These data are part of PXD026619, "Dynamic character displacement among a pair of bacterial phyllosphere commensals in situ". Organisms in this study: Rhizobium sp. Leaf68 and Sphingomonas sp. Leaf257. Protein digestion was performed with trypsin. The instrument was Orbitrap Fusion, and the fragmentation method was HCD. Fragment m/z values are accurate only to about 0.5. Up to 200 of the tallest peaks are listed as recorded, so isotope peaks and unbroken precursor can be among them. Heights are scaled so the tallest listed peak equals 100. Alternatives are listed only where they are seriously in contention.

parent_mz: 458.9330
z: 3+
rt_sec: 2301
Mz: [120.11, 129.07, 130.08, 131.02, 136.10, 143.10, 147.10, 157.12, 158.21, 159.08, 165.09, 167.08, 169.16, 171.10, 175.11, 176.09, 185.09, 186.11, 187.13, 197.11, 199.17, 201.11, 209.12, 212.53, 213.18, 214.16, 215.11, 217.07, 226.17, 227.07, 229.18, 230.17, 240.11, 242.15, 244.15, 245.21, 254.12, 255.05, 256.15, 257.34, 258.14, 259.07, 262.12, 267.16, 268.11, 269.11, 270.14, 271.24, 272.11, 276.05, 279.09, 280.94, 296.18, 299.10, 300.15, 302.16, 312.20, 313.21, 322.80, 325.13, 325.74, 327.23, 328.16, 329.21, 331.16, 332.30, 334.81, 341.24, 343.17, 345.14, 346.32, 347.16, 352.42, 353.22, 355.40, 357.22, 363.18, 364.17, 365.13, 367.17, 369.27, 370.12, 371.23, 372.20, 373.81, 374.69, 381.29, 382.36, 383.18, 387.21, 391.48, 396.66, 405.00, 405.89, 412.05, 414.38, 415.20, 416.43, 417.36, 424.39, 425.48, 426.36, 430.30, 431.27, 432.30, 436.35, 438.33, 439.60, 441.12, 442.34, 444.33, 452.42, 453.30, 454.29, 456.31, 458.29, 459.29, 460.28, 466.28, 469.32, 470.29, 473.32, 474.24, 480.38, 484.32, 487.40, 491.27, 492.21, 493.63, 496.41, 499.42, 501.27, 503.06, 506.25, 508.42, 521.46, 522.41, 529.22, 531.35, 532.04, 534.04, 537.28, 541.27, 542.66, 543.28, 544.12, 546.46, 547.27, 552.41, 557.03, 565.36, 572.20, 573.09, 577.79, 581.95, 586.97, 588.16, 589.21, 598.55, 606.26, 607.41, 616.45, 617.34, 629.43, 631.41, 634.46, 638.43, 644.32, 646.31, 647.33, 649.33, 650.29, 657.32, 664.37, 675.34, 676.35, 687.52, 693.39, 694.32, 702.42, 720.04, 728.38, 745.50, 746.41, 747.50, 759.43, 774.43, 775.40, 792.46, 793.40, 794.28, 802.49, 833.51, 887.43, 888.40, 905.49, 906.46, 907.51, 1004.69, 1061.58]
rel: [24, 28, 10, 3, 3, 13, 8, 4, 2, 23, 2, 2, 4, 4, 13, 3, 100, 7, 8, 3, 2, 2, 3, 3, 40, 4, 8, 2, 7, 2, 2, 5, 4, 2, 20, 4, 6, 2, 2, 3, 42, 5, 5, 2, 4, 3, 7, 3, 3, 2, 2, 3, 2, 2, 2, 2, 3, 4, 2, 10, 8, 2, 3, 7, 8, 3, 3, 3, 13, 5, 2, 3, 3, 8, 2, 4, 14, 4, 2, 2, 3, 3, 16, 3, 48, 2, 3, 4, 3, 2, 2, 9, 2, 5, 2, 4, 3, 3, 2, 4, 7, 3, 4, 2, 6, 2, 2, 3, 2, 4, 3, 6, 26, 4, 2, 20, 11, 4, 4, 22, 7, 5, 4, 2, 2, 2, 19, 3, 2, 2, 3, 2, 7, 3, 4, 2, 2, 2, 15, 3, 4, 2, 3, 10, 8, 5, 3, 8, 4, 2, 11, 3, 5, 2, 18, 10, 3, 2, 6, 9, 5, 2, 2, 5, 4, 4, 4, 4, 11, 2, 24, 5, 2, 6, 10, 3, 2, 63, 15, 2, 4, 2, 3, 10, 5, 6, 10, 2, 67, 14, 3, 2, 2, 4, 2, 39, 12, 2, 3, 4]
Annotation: y1 147.10, y2 262.12, y3 363.18, y4 491.27, y5 606.26, y6 693.39, y7 792.46, y7^2+ 396.66, y8 905.49, y10 1061.58, y10^2+ 531.35, y11^2+ 581.95, b2 213.18, b4 371.23, y1-18 129.07, y2-18 244.15, y6-18 675.34, y7-18 774.43, b4-18 353.22, b6-18 565.36, a2 185.09, y3 13C 364.17, b4 13C 372.20, y4 13C 492.21, y5 13C 607.41, y6 13C 694.32, y7-18 13C 775.40, y7 13C 793.40, y8 13C 906.46
Sequences that fit:
1) VLTGVIVSDKTDK	confident, 99%
PTMs: none | Calculated mass: 1373.7766 Da | Matched intensity: 40% | Backbone bonds with an ion: 11 of 12 | From protein: Small ribosomal subunit protein uS17 (rpsQ, A0ABU5LV96)